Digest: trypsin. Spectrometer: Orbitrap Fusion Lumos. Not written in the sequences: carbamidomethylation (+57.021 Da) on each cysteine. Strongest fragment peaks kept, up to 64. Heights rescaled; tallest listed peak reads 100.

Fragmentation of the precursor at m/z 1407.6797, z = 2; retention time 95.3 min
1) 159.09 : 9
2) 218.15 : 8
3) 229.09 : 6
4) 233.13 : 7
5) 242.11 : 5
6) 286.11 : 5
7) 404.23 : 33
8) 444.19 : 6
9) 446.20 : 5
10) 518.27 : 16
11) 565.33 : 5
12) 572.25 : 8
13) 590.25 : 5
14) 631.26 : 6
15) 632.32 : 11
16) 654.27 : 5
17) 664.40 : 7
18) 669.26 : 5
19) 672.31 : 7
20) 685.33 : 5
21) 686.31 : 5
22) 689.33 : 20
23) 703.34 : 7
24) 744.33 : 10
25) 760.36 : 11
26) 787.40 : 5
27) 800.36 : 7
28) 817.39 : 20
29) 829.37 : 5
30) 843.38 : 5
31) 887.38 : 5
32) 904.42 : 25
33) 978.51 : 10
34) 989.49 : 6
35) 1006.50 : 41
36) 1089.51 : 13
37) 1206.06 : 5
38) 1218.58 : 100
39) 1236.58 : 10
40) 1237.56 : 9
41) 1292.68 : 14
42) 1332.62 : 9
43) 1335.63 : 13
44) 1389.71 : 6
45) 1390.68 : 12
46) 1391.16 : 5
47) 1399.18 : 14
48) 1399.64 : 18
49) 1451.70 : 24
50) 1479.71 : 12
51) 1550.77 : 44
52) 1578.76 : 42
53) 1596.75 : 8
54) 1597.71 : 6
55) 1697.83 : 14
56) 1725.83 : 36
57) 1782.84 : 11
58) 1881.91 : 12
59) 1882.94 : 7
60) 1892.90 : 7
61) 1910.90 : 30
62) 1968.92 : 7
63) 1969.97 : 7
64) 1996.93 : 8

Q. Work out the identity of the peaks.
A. 218.15 y2; 404.23 y3; 518.27 y4; 632.32 y5; 689.33 y6; 760.36 y7; 817.39 y8; 904.42 y9; 1089.51 y11; 1236.58 y12; 1335.63 y13; 1596.75 y15; 242.11 b3; 590.25 b6; 703.34 b7; 1006.50 b9; 1218.58 b11; 1332.62 b12; 1479.71 b13; 1578.76 b14; 1725.83 b15; 1782.84 b16; 1910.90 b17; 1206.06 b23++; 672.31 y6-NH3; 800.36 y8-NH3; 887.38 y9-NH3; 572.25 b6-H2O; 685.33 b7-H2O; 686.31 b7-NH3; 1892.90 b17-H2O; 978.51 a9; 1451.70 a13; 1550.77 a14; 1697.83 a15; 229.09 internal NN; 286.11 internal GNN; 446.20 internal PYGQ; 159.09 W immonium

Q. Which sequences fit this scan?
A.
* SGPYGQIFRPDNFVFGQSGAGNNWAK | 99%